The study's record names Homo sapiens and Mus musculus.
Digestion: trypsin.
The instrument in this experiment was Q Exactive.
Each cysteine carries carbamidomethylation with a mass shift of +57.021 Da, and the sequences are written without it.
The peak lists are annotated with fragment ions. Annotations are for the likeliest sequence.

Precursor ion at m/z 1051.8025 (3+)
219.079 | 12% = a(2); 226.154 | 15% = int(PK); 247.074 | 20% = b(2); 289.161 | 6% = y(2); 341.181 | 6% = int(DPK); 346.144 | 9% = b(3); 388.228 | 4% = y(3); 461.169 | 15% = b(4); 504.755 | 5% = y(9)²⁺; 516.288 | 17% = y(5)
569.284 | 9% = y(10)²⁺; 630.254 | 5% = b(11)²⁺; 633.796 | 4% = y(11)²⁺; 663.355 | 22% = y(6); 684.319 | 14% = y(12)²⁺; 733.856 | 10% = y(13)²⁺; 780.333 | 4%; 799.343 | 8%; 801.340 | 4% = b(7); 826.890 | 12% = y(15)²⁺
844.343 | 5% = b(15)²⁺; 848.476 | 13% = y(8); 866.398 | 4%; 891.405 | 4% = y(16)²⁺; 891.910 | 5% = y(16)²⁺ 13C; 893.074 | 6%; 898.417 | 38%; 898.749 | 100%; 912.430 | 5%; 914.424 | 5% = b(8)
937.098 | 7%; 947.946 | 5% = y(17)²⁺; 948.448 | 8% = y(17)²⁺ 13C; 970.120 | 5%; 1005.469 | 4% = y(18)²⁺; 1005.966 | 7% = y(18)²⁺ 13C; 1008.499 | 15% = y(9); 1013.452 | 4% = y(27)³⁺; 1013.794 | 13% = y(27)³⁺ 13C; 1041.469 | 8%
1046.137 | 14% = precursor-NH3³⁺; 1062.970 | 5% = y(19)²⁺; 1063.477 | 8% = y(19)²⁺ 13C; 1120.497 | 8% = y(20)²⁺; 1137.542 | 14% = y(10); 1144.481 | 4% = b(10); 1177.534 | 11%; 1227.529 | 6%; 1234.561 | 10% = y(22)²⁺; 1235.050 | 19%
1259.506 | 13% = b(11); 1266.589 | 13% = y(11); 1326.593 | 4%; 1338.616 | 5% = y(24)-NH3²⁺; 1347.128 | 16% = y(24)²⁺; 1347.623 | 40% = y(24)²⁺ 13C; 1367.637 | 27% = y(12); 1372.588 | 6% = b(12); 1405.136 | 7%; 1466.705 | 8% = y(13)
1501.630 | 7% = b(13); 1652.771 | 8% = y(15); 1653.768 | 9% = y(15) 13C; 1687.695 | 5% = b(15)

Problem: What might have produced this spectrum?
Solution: N(+0.98)MVDPKDIDDDLEGEVTEECGKFGAVNR, probability 98%